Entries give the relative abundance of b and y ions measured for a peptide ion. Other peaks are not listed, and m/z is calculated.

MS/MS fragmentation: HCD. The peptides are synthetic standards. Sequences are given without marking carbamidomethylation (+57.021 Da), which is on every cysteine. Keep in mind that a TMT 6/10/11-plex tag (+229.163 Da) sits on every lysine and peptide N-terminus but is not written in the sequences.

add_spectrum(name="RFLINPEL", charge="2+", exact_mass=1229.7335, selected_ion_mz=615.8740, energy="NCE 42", Mz=[132.102, 261.145, 358.197, 380.258, 386.271, 437.279, 485.805, 533.340, 550.327, 646.424, 759.508, 873.551], i=[0.160, 0.070, 0.300, 0.170, 0.240, 1.000, 0.360, 0.160, 0.200, 0.290, 0.290, 0.700], ann=["y1", "y2", "y3", "b4++", "b1", "b5++", "b6++", "b2", "b7++", "b3", "b4", "b5"])

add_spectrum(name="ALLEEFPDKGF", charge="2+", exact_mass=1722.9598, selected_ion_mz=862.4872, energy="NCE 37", Mz=[166.086, 301.207, 414.291, 527.375, 580.366, 656.418, 695.393, 785.461, 792.445, 932.529, 939.514, 1068.556, 1144.609, 1197.599, 1423.767], i=[0.050, 0.960, 0.980, 0.590, 1.000, 0.810, 0.070, 0.980, 0.860, 0.340, 0.390, 0.190, 0.140, 0.120, 0.060], ann=["y1", "b1", "b2", "b3", "y3", "b4", "y4", "b5", "y5", "b6", "y6", "y7", "b8", "y8", "y10"])

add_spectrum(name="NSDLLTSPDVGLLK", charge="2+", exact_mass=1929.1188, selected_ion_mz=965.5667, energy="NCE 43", Mz=[344.213, 376.276, 431.245, 489.360, 546.272, 602.444, 659.356, 659.465, 758.534, 772.440, 873.488, 960.520, 970.613, 1057.646, 1158.693, 1172.600, 1328.690], i=[0.160, 0.370, 0.080, 0.200, 1.000, 0.050, 0.330, 0.130, 0.130, 0.210, 0.090, 0.050, 0.100, 0.030, 0.030, 0.060, 0.010], ann=["b1", "y1", "b2", "y2", "b3", "y3", "b4", "y4", "y5", "b5", "b6", "b7", "y7", "y8", "y9", "b9", "b11"])

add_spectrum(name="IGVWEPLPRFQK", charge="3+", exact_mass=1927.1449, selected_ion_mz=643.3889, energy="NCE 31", Mz=[343.254, 376.276, 400.276, 452.782, 499.344, 504.334, 509.324, 557.850, 622.372, 639.382, 651.403], i=[0.170, 0.100, 0.160, 0.120, 0.270, 0.070, 0.010, 1.000, 0.040, 0.030, 0.130], ann=["b1", "y1", "b2", "y5++", "b3", "y2", "y6++", "y7++", "y8++", "b9++", "y3"])